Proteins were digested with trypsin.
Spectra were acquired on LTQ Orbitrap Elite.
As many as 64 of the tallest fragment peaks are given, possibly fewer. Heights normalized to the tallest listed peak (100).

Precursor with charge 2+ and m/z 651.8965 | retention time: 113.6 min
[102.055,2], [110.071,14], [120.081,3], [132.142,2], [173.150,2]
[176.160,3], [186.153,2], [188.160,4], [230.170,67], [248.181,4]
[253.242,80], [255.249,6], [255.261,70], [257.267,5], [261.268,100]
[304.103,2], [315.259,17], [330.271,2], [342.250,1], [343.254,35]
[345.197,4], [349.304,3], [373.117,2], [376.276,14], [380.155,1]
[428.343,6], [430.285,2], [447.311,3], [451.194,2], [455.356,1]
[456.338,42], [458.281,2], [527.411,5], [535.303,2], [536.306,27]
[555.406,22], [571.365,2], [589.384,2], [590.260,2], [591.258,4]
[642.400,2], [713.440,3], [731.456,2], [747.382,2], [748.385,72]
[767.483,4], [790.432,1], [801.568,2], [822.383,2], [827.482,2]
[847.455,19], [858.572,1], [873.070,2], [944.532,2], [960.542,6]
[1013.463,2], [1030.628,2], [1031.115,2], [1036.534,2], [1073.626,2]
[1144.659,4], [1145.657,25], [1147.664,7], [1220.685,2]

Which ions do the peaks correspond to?
y1 +K[+229.1629] (376.28) | y2 +C[+57.0215] (536.31) | y4 +PD (748.39) | y5 +V (847.46) | y6 +I (960.54) | b1 +[+229.1629]-L (343.25) | b2 +I (456.34) | b3 +V (555.41) | b5 +PD (767.48) | a1 (315.26) | a2 (428.34) | a3 (527.41) | int(PDC[+57.0215]) (373.12) | whole tag (230.17)

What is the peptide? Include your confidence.
[+229.1629]-LIVPDC[+57.0215]K[+229.1629]
Confidence: 0.98
Runners-up: none in contention

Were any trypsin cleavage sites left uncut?
Zero.

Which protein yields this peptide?
Deleted in malignant brain tumors 1 protein (MGAL_10B082248, A0A8B6F1I5), residues 439 to 445; it is shared, with other genes numbering 2.

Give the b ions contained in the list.
b1, b2, b3 and b5.